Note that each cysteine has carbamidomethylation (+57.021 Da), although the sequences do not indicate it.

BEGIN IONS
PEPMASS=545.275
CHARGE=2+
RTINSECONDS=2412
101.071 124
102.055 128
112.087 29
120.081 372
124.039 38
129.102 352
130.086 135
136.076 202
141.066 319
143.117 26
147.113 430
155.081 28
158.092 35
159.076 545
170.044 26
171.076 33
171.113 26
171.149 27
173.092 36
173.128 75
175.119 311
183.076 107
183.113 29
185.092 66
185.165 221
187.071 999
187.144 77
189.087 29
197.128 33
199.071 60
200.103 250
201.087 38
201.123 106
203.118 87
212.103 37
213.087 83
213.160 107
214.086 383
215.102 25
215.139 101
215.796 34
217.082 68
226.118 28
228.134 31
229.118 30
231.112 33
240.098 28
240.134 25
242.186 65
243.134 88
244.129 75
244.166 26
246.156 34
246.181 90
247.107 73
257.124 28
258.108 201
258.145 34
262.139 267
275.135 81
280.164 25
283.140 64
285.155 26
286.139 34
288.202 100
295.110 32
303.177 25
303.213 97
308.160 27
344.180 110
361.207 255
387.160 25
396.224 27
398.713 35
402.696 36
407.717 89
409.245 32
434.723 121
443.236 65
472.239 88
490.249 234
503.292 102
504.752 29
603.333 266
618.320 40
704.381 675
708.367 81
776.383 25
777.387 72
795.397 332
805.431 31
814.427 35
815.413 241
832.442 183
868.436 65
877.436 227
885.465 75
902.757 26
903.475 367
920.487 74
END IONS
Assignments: 147.113 [y1 +K]; 262.139 [y2 +D]; 361.207 [y3 +V]; 490.249 [y4 +E]; 603.333 [y5 +L]; 704.381 [y6 +T]; 832.442 [y7 +Q]; 903.475 [y8 +A]; 187.071 [b2 +GE]; 258.108 [b3 +A]; 129.102 [y1-H2O]; 130.086 [y1-NH3]; 244.129 [y2-H2O]; 344.180 [y3-NH3]; 472.239 [y4-H2O]; 814.427 [y7-H2O]; 815.413 [y7-NH3]; 407.717 [y7-H2O(2+)]; 885.465 [y8-H2O]; 443.236 [y8-H2O(2+)]; 240.098 [b3-H2O]; 159.076 [a2]; 173.092 [internal EA-CO]; 183.076 [internal EA-H2O]; 187.144 [internal TL-CO]; 197.128 [internal TL-H2O]; 200.103 [internal AQ]; 201.087 [internal EA]; 201.123 [internal EV-CO]; 215.102 [internal VD]; 215.139 [internal TL]; 229.118 [internal EV]; 243.134 [internal LE]; 101.071 [immonium Q]; 102.055 [immonium E]
ID: GEAQTLEVDK [near certain, 99%]
Mods: none; Formula: C45H76N12O19; Calculated mass: 1088.5350 Da; Bonds covered: 8 of 9; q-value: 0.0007; Measured neutral mass: 1088.535 Da

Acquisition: The digest was prepared with trypsin. Run on Q Exactive HF.